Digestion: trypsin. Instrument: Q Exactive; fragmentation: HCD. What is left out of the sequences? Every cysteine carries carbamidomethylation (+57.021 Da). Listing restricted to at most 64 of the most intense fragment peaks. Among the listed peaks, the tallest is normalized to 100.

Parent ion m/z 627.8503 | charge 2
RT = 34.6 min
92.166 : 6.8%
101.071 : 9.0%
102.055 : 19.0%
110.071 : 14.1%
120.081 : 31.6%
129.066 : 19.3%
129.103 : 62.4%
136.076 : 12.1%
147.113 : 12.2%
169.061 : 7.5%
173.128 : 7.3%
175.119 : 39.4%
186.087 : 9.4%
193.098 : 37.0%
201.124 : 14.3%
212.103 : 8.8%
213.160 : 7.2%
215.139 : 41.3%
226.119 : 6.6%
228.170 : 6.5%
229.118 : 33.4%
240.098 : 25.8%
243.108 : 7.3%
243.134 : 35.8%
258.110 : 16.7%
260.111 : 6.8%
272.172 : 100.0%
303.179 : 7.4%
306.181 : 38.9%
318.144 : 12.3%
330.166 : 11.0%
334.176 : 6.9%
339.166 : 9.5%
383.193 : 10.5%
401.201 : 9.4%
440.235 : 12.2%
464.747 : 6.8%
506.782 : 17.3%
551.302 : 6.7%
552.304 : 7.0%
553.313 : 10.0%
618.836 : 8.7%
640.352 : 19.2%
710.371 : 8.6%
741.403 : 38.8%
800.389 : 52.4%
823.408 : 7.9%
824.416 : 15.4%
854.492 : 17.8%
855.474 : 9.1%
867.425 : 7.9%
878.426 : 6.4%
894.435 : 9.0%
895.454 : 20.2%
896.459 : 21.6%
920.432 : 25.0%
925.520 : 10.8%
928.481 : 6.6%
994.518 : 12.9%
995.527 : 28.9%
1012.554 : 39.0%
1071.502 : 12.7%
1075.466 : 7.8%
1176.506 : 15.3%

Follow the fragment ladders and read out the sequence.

The precursor, m/z 627.8503 with charge state 2+, has neutral mass 1253.686 Da.

From a start of water plus a proton (19.018), the y ions read from the C-terminal end:
y1 175.119: +156.101 = R
y2 303.179: +128.060 = Q
y3 440.235: +137.056 = H
y4 553.313: +113.078 = L/I
y5 640.352: +87.039 = S
y6 741.403: +101.051 = T
y7 854.492: +113.089 = L/I
y8 925.520: +71.028 = A
y9 1012.554: +87.034 = S
MH+ - last y ion: 242.14 = a gap consistent with E + L/I, or K + N

b series, read from the N-terminus, beginning at a proton (1.007):
b2 243.134: +242.127 = a gap consistent with E + L/I, or K + N
b3 330.166: +87.032 = S
b4 401.201: +71.035 = A

Partial sequence: <gap 242.127>SALTSLHQR. Each L may be isoleucine.

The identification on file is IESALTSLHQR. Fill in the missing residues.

242.127 = IE (calculated 242.127)
The peptide's calculated mass is 1253.673 Da.

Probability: 0.99
Peak annotations: [(101.071, "immonium Q"), (102.055, "immonium E"), (110.071, "immonium H"), (175.119, "y1"), (215.139, "a2"), (243.134, "b2"), (303.179, "y2"), (330.166, "b3"), (383.193, "b4-H2O"), (401.201, "b4"), (440.235, "y3"), (506.782, "y9 2+"), (553.313, "y4"), (618.836, "prec-H2O 2+"), (640.352, "y5"), (741.403, "y6"), (854.492, "y7"), (925.520, "y8"), (995.527, "y9-NH3"), (1012.554, "y9")]